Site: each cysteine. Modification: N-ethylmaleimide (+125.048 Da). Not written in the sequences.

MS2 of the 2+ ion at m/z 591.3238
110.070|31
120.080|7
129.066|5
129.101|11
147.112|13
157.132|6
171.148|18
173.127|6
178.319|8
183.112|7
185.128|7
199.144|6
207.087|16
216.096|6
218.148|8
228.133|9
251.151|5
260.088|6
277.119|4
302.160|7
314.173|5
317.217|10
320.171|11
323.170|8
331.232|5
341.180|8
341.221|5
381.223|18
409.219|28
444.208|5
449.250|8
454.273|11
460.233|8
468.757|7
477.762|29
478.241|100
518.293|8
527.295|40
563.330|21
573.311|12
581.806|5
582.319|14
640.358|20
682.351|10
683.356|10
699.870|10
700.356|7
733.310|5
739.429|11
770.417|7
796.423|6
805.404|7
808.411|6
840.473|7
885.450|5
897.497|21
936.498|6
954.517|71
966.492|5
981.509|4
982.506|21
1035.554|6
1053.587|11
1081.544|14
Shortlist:
* GAVGGTVWHGIK (confidence 99%)
Molecular formula: C54H84N16O14
Calculated monoisotopic mass: 1180.6353 Da
Error: -1.9 ppm
Intensity explained: 43%
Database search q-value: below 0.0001
Source protein: Mitochondrial import inner membrane translocase subunit (AAT19DRAFT_13248, A0A061AW40)
Location: 26-37
Species: Rhodotorula toruloides
Measured neutral mass: 1180.633 Da
What each peak is:
110.070|31 "imm H"
120.080|7 "n/a"
129.066|5 "b2"
129.101|11 "y1-H2O"
147.112|13 "y1"
157.132|6 "n/a"
171.148|18 "n/a"
173.127|6 "n/a"
178.319|8 "n/a"
183.112|7 "n/a"
185.128|7 "n/a"
199.144|6 "n/a"
207.087|16 "n/a"
216.096|6 "internal-GGT"
218.148|8 "n/a"
228.133|9 "b3"
251.151|5 "n/a"
260.088|6 "n/a"
277.119|4 "n/a"
302.160|7 "n/a"
314.173|5 "n/a"
317.217|10 "y3"
320.171|11 "n/a"
323.170|8 "n/a"
331.232|5 "n/a"
341.180|8 "n/a"
341.221|5 "n/a"
381.223|18 "n/a"
409.219|28 "n/a"
444.208|5 "n/a"
449.250|8 "y8^2"
454.273|11 "y4"
460.233|8 "n/a"
468.757|7 "y9-H2O^2"
477.762|29 "y9^2"
478.241|100 "n/a"
518.293|8 "y10-H2O^2"
527.295|40 "y10^2"
563.330|21 "n/a"
573.311|12 "n/a"
581.806|5 "n/a"
582.319|14 "parent-H2O^2"
640.358|20 "y5"
682.351|10 "n/a"
683.356|10 "n/a"
699.870|10 "n/a"
700.356|7 "n/a"
733.310|5 "n/a"
739.429|11 "y6"
770.417|7 "n/a"
796.423|6 "n/a"
805.404|7 "n/a"
808.411|6 "n/a"
840.473|7 "y7"
885.450|5 "n/a"
897.497|21 "y8"
936.498|6 "y9-H2O"
954.517|71 "y9"
966.492|5 "n/a"
981.509|4 "n/a"
982.506|21 "n/a"
1035.554|6 "b11"
1053.587|11 "y10"
1081.544|14 "n/a"

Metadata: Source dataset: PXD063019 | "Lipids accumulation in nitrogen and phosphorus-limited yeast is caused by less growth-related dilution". Species listed for the study: Yarrowia lipolytica and Rhodotorula toruloides. Conditions of this sample: strain: IFO0880; material: cells; method: label-free data-dependent acquisition, Orbitrap Fusion Lumos. Enzymatic digestion was performed using trypsin. For these spectra the fragmentation method was HCD.